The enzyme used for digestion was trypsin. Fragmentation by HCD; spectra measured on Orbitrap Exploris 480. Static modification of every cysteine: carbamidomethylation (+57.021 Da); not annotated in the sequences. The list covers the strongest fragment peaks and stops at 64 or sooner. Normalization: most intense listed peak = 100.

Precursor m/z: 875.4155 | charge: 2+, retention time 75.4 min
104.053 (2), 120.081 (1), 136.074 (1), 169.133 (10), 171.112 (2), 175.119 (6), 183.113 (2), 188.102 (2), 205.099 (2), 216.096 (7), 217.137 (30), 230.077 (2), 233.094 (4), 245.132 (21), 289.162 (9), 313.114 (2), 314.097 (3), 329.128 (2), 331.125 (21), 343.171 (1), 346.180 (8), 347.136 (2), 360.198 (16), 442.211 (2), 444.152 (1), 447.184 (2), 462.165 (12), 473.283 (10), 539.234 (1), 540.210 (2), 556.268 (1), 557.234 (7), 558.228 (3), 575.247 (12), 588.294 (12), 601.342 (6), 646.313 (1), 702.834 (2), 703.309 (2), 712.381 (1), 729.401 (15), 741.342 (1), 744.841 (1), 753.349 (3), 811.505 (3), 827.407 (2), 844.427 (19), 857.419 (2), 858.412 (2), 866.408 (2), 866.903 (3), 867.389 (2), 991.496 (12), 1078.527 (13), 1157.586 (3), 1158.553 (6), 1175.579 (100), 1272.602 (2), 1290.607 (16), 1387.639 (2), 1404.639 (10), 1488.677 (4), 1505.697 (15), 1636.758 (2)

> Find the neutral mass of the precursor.
The expression (m/z − 1.00728) × 2 evaluates to 1748.816 Da.

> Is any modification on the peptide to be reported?
Nope.

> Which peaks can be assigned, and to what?
175.12: y_1 +R | 289.16: y_2 +N | 360.20: y_3 +A | 473.28: y_4 +L | 601.34: y_5 +Q | 729.40: y_6 +Q | 844.43: y_7 +D | 991.50: y_8 +F | 1078.53: y_9 +S | 1175.58: y_10 +P | 588.29: y_10 2+ | 1290.61: y_11 +D | 1404.64: y_12 +N | 702.83: y_12 2+ | 1505.70: y_13 +T | 753.35: y_13 2+ | 245.13: b_2 +IM | 346.18: b_3 +T | 575.25: b_5 +ND | 343.17: y_3-NH3 | 827.41: y_7-NH3 | 1158.55: y_10-NH3 | 1272.60: y_11-H2O | 1488.68: y_13-NH3 | 744.84: y_13-NH3 2+ | 442.21: b_4-H2O | 557.23: b_5-H2O | 558.23: b_5-NH3 | 217.14: a_2 | 866.41: p-H2O 2+ | 866.90: p-NH3 2+ | 188.10: internal TN-CO | 205.10: internal MT-CO | 216.10: internal TN | 230.08: internal ND | 233.09: internal MT | 313.11: internal TND-H2O | 329.13: internal MTN-H2O | 331.13: internal TND | 347.14: internal MTN | 447.18: internal DPSF | 462.17: internal MTND | 703.31: internal PSFDQQ | 104.05: imm. M | 120.08: imm. F

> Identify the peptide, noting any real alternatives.
IMTNDPSFDQQLANR (prob. 0.99)

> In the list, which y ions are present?
y1, y2, y3, y4, y5, y6, y7, y8, y9, y10, y11, y12 and y13.